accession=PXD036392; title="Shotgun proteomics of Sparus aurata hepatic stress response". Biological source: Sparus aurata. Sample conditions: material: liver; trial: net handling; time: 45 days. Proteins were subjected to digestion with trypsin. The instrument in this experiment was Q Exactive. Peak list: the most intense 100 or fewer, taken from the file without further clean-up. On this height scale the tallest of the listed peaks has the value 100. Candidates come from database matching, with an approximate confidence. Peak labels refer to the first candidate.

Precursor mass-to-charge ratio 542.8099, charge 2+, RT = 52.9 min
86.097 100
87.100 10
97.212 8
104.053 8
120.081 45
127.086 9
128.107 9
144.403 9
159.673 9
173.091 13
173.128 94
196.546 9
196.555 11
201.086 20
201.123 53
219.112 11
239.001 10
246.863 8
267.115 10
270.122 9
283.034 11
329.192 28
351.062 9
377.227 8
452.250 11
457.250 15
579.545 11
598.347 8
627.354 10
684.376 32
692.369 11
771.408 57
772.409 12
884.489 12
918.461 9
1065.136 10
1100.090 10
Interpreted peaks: 329.192 -> y3+ +PGR, 457.250 -> y4+ +Q, 627.354 -> y6+ +GL, 684.376 -> y7+ +G, 771.408 -> y8+ +S, 884.489 -> y9+ +I, 201.123 -> b2+ +SI, 173.128 -> a2+, 86.097 -> Imm-L/I, 87.100 -> Imm-L/I M+1, 772.409 -> y8+ M+1
Ranked matches:
* SIISGGLQPGR (almost certain, 99%)
Molecular formula: C46H81N15O15
Calculated mass: 1083.6037 Da
Error: +1.5 ppm
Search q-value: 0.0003
Protein: Galectin (LOC115574269, A0A671VTX0)
Precursor neutral mass: 1083.605 Da
Residues whose order the peaks leave open: S1-I2, G6-L7, P9-R11